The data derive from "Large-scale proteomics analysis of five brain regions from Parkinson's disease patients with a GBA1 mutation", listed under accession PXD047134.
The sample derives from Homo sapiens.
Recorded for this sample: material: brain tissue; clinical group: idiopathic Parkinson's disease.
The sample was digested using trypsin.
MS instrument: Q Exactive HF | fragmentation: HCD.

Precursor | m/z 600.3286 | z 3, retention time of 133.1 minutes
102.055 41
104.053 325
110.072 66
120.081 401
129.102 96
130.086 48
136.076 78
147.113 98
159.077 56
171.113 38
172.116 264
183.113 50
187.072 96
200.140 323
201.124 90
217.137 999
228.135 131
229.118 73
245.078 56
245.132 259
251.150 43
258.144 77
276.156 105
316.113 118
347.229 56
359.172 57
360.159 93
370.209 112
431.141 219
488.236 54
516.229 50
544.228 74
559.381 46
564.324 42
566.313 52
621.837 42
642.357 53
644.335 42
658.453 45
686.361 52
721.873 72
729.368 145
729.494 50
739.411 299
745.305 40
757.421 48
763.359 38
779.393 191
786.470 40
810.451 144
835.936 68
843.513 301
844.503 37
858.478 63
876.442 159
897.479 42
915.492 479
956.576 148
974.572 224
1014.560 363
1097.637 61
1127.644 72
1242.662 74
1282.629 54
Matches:
1. IHVCLYFIAPTGHSLK (0.99)
Molecular formula: C85H131N21O20S; Theoretical neutral mass: 1797.9600 Da; Precursor error: +2.2 ppm; Explained intensity: 21%; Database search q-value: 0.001; Taxon: Homo sapiens; Measured neutral mass: 1797.964 Da; Residues the ladder does not order: I1-H2, V3-L5, Y6-F7, T11-H13, S14-L15
Ion assignments: 110.072 -> immonium H, 120.081 -> immonium F, 129.102 -> y1-H2O, 130.086 -> y1-NH3, 136.076 -> immonium Y, 147.113 -> y1, 251.150 -> b2, 347.229 -> y3, 370.209 -> y7++, 566.313 -> b5, 642.357 -> y6, 739.411 -> y7, 810.451 -> y8, 876.442 -> b7